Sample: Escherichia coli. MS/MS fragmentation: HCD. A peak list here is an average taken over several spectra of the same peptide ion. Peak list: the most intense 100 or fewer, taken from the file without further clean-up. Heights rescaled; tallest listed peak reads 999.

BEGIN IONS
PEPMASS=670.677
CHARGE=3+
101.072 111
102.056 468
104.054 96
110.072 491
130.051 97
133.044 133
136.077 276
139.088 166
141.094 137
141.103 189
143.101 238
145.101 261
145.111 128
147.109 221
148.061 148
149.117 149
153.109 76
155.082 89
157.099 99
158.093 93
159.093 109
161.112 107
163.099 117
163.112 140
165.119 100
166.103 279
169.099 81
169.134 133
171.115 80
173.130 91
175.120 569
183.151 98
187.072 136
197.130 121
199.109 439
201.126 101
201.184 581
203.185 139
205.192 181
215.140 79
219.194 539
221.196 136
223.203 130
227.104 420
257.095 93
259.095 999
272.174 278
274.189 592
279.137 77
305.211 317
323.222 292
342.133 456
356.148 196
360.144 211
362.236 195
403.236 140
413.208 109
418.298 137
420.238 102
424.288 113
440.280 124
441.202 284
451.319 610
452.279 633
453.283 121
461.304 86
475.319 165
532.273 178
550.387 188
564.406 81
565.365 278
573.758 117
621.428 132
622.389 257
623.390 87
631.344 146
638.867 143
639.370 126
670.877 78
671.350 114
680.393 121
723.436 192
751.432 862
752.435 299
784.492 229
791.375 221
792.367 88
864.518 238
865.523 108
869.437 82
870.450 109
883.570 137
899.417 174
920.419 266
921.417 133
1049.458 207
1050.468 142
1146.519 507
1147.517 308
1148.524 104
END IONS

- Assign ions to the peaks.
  {"102.056": "imm. E", "133.044": "imm. C(cam)", "158.093": "y1-NH3", "175.120": "y1", "274.189": "y2", "305.211": "whole tag", "356.148": "int(PEE)", "403.236": "y3", "424.288": "a1", "452.279": "b1", "453.283": "b1 iso1", "532.273": "y4", "565.365": "b2", "573.758": "y9^2+", "622.389": "b3", "623.390": "b3 iso1", "631.344": "y5", "723.436": "a4", "751.432": "b4", "752.435": "b4 iso1", "791.375": "y6", "792.367": "y6 iso1", "864.518": "b5", "865.523": "b5 iso1", "920.419": "y7", "921.417": "y7 iso1", "1049.458": "y8", "1050.468": "y8 iso1", "1146.519": "y9", "1147.517": "y9 iso1", "1148.524": "y9 iso2"}

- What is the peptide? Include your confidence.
  [iTRAQ8plex]-FIGELPEEC[Carbamidomethyl]VEEVR
Reliability: firm

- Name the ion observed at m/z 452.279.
  The peak at m/z 452.279 comes from b1, that is, the first residue (F), charge 1+.

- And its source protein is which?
  DNA helicase II (uvrD, P03018), residues 632 to 645.